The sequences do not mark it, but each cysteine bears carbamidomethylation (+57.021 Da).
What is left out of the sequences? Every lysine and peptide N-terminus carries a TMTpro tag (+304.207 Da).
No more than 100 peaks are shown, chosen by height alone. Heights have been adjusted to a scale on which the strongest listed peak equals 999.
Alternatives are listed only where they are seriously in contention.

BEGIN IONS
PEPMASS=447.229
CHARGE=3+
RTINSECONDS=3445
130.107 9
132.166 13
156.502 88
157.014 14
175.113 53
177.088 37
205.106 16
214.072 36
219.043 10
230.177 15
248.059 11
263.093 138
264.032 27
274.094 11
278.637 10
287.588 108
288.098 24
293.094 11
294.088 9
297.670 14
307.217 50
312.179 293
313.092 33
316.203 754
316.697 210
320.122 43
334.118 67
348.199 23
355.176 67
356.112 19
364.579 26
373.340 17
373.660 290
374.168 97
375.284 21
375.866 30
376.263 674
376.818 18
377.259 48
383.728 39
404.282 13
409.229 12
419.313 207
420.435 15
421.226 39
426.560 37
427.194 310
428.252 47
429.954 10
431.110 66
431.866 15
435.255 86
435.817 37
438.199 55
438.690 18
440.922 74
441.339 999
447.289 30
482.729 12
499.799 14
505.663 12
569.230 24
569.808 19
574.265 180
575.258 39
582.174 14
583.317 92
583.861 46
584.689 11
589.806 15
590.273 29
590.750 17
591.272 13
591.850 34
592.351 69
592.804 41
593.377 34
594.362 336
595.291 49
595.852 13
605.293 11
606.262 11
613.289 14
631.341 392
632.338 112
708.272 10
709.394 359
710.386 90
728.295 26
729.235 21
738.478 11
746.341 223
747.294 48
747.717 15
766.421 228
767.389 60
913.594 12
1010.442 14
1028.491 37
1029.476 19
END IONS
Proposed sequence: AAFDGFDHR - almost certain
Modified residues: only the fixed ones
Share of listed intensity explained: 40%
Backbone bonds with an ion: 7 of 8
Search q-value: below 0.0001
Protein's organism: Streptomyces formicae
Residues whose order the peaks leave open: A2-F3
Assigned peaks: 175.113 y1, 205.106 y3-H2O^2, 278.637 y4-H2O^2, 312.179 y2, 320.122 int. FDG, 373.660 y6^2, 374.168 y6^2+i, 376.263 b1, 427.194 y3, 438.199 y7-H2O^2, 438.690 y7-NH3^2, 482.729 y8^2, 574.265 y4, 594.362 b3, 613.289 y5-H2O, 709.394 b4, 710.386 b4+i, 728.295 y6-H2O, 746.341 y6, 766.421 b5, 1028.491 b7

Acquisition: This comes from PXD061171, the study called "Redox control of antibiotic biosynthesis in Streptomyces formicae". The sample is from Streptomyces formicae. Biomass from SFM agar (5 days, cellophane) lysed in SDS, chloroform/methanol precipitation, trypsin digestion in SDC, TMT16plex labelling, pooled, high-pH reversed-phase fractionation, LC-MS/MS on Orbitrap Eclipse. Sample details: material: whole-cell biomass; medium: SFM agar; time: 5 days growth. Digested with trypsin. The instrument was Orbitrap Eclipse, and the fragmentation method was CID.